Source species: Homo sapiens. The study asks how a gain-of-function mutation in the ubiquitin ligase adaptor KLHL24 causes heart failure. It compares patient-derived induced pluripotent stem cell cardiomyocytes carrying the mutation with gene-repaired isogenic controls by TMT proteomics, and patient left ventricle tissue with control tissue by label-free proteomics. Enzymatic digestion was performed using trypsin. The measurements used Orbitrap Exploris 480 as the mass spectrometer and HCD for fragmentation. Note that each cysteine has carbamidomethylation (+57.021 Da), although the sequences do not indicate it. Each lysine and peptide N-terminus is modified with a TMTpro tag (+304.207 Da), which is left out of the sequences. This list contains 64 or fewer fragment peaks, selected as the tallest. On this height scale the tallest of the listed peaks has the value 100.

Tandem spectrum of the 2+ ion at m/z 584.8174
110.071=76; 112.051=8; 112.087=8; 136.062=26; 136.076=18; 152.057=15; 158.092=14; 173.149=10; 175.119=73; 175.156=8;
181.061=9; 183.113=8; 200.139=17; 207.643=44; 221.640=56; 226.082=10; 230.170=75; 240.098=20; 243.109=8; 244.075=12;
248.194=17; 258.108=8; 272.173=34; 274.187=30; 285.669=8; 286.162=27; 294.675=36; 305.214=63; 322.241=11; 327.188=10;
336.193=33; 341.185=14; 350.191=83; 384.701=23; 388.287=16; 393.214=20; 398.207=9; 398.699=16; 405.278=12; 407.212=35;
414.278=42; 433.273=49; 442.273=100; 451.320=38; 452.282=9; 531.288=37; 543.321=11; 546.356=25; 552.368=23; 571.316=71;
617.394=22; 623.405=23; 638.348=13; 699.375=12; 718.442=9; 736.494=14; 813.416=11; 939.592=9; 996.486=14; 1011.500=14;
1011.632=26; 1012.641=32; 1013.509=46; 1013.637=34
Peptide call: FADQEVR
Conf.: probable
Close rivals: nothing close
Modifications: only the fixed ones
Formula: C45[13C]7H82N12[15N]2O16
Precursor error: -0.5 ppm
Explained intensity: 14%
Cleavages seen: 4 of 6
Protein: Phosphatidylinositol 4-phosphate 3-kinase C2 domain-containing subunit alpha (PIK3C2A, O00443)
Species: Homo sapiens
Peak identities: 112.087 (imm(R-NH3)), 158.092 (y1-NH3), 175.119 (y1), 274.187 (y2), 305.214 (cleaved tag), 452.282 (b1), 531.288 (y4), 638.348 (b3)